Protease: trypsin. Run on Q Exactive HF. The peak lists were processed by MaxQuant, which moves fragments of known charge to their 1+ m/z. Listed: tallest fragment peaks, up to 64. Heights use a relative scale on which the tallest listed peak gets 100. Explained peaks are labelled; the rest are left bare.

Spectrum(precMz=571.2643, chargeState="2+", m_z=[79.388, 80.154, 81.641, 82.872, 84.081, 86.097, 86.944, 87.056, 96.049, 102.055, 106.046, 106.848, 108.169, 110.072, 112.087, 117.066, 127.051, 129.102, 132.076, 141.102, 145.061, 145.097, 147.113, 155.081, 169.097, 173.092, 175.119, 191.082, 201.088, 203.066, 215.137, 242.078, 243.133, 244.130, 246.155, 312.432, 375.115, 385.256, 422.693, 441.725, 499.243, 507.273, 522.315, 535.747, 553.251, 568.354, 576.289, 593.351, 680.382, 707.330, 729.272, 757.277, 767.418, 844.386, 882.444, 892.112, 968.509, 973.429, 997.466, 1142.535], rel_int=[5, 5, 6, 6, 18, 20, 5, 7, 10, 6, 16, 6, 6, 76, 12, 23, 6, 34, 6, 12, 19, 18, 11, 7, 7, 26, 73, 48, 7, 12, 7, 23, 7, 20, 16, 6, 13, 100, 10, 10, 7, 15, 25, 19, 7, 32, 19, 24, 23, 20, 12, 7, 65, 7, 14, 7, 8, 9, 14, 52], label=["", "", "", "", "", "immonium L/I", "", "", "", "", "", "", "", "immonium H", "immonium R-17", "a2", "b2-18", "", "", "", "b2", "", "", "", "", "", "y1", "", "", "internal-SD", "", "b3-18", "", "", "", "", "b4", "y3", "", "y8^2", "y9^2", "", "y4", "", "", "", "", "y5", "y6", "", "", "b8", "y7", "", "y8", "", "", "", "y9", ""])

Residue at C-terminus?
R = arginine.

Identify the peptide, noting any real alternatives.
- GSDDSSAHPLR [confident, 99%]

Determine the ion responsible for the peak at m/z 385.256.
You are looking at y3 at m/z 385.256, which corresponds to the last 3 residues (PLR), charge 1+.